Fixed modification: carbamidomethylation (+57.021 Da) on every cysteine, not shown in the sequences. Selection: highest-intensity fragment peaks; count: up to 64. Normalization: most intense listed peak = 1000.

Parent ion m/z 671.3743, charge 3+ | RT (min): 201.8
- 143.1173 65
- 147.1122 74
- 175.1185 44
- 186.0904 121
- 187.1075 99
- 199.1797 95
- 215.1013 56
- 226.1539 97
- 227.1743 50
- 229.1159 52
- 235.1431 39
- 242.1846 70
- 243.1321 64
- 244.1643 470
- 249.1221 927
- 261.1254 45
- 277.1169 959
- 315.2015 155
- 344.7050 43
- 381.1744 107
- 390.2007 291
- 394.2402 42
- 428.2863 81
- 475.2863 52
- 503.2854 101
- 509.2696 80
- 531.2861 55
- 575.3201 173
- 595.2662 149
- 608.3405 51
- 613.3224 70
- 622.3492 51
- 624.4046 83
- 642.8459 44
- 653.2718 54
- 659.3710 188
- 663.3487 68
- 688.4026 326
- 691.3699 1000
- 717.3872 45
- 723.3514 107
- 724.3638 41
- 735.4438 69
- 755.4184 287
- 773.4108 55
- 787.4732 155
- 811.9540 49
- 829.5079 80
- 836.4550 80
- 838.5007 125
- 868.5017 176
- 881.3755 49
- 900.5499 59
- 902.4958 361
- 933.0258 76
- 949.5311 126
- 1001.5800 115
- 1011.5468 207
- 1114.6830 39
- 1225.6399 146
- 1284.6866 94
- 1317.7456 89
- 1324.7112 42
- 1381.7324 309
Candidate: FELIKPPADVDVLM[+15.9949]IAPK (99%)
Calculated monoisotopic mass: 2011.1064 Da; Cleavages seen: 15 of 17; Precursor neutral mass: 2011.101 Da; Order taken from the database: P7-D9
Interpreted peaks:
- 143.1173 65 [n/a]
- 147.1122 74 [y1]
- 175.1185 44 [n/a]
- 186.0904 121 [n/a]
- 187.1075 99 [DV-CO internal]
- 199.1797 95 [LI-CO internal]
- 215.1013 56 [DV internal]
- 226.1539 97 [y2-H2O]
- 227.1743 50 [LI internal]
- 229.1159 52 [n/a]
- 235.1431 39 [n/a]
- 242.1846 70 [IK internal]
- 243.1321 64 [EL internal]
- 244.1643 470 [y2]
- 249.1221 927 [a2]
- 261.1254 45 [LM[+15.9949] internal]
- 277.1169 959 [b2]
- 315.2015 155 [y3]
- 344.7050 43 [y6 2+]
- 381.1744 107 [PPAD internal]
- 390.2007 291 [b3]
- 394.2402 42 [y7 2+]
- 428.2863 81 [y4]
- 475.2863 52 [a4]
- 503.2854 101 [b4]
- 509.2696 80 [n/a]
- 531.2861 55 [n/a]
- 575.3201 173 [y5]
- 595.2662 149 [PPADVD internal]
- 608.3405 51 [n/a]
- 613.3224 70 [b11 2+]
- 622.3492 51 [y17 3+]
- 624.4046 83 [y6-CH4SO]
- 642.8459 44 [y12 2+]
- 653.2718 54 [n/a]
- 659.3710 188 [y13-CH4SO 2+]
- 663.3487 68 [n/a]
- 688.4026 326 [y6]
- 691.3699 1000 [y13 2+]
- 717.3872 45 [n/a]
- 723.3514 107 [n/a]
- 724.3638 41 [n/a]
- 735.4438 69 [n/a]
- 755.4184 287 [y14 2+]
- 773.4108 55 [n/a]
- 787.4732 155 [y7]
- 811.9540 49 [y15 2+]
- 829.5079 80 [n/a]
- 836.4550 80 [n/a]
- 838.5007 125 [y8-CH4SO]
- 868.5017 176 [y16 2+]
- 881.3755 49 [n/a]
- 900.5499 59 [n/a]
- 902.4958 361 [y8]
- 933.0258 76 [y17 2+]
- 949.5311 126 [n/a]
- 1001.5800 115 [n/a]
- 1011.5468 207 [b9]
- 1114.6830 39 [n/a]
- 1225.6399 146 [b11]
- 1284.6866 94 [y12]
- 1317.7456 89 [n/a]
- 1324.7112 42 [b12]
- 1381.7324 309 [y13]

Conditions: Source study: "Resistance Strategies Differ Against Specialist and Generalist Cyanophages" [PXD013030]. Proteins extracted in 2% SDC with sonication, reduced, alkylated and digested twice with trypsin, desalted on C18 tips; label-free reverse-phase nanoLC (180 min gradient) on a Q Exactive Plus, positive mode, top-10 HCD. Conditions of this sample: organism: Synechococcus; treatment: cyanophage infection. enzyme=trypsin. Spectra were acquired by HCD fragmentation.